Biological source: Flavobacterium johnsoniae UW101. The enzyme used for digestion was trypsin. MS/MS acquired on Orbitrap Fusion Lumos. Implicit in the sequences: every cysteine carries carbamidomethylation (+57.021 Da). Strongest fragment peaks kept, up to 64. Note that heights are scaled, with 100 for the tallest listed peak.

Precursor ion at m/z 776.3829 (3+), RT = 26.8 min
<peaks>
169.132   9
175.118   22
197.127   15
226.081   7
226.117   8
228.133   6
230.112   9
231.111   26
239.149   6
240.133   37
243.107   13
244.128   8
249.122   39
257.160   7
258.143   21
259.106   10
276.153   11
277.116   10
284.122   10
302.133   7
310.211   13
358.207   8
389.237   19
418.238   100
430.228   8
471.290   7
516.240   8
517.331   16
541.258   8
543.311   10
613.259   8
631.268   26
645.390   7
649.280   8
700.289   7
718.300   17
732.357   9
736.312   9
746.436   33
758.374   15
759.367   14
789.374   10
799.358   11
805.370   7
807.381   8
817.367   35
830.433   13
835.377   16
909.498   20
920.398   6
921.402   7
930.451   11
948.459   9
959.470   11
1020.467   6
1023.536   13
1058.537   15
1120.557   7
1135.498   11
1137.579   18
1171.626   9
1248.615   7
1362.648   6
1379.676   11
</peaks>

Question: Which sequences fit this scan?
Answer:
1) EFEKDSVINQNNYTQKLEK [99%]

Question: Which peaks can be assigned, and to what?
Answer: a2 at 249.12, b7-H2O at 817.37, y6 at 746.44, b5-H2O at 631.27, y2-H2O at 258.14, y7 at 909.50, y3 at 389.24, y9 at 1137.58, b6-H2O at 718.30, y4 at 517.33, b7 at 835.38, y8 at 1023.54, int. NQ at 243.11, y2 at 276.15, b8-H2O at 930.45, y11 at 1379.68, b2-H2O at 259.11, b2 at 277.12, int. DSV-H2O at 284.12, b8 at 948.46, int. TQ at 230.11, b6 at 736.31, int. KDSV at 430.23, b4-H2O at 516.24, int. TQK at 358.21, a7 at 807.38, int. KD at 244.13, b5 at 649.28, y5 at 645.39, int. QK at 257.16, y9-NH3 at 1120.56, int. TQKL at 471.29, y10-NH3 at 1248.62, int. DSV at 302.13, int. IN at 228.13, y11-NH3 at 1362.65

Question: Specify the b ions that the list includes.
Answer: b2, b5, b6, b7 and b8.